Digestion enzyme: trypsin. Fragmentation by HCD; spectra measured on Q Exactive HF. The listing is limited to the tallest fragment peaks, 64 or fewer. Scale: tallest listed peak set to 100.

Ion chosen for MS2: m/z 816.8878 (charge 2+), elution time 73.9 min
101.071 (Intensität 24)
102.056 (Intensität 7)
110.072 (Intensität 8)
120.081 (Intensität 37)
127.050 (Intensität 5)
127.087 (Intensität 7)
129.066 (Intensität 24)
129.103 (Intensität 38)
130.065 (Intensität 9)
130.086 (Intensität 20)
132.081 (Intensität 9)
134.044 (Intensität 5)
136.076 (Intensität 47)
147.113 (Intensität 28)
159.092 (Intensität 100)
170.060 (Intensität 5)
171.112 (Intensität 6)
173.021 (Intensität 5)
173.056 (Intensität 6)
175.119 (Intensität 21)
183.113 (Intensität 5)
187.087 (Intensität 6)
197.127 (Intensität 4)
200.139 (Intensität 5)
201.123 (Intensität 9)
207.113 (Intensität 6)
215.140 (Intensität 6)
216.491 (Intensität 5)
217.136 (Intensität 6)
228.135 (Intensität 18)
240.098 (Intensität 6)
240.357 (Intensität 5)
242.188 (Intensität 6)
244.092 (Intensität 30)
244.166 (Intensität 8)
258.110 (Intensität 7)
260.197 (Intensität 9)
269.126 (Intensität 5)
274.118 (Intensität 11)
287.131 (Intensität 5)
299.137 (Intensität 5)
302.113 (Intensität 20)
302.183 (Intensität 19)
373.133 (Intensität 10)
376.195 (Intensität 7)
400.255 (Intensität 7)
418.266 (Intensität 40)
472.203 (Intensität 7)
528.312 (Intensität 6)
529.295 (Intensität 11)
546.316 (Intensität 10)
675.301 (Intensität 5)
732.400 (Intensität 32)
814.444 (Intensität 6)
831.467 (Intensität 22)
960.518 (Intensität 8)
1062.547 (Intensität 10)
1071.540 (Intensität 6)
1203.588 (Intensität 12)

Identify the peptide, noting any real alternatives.
GADWDQEVWQGTLK - near certain, 99%

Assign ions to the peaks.
147.113: y1, 260.197: y2, 418.266: y4, 546.316: y5, 732.400: y6, 831.467: y7, 960.518: y8, 1203.588: y10, 129.066: b2, 244.092: b3, 129.103: y1-H2O, 130.086: y1-NH3, 242.188: y2-H2O, 400.255: y4-H2O, 528.312: y5-H2O, 529.295: y5-NH3, 814.444: y7-NH3, 1071.540: y9-NH3, 101.071: a2, 197.127: int(TL-H2O), 215.140: int(TL), 240.098: int(QE-H2O), 258.110: int(QE), 274.118: int(DW-CO), 302.113: int(DW), 373.133: int(DQE), 472.203: int(DQEV), 102.056: imm(E), 159.092: imm(W)

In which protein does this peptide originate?
NECAP PHear domain-containing protein (PTTT1_LOCUS29162, A0A8J9SYL8), residues 32 to 45.

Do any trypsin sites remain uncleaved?
There are none.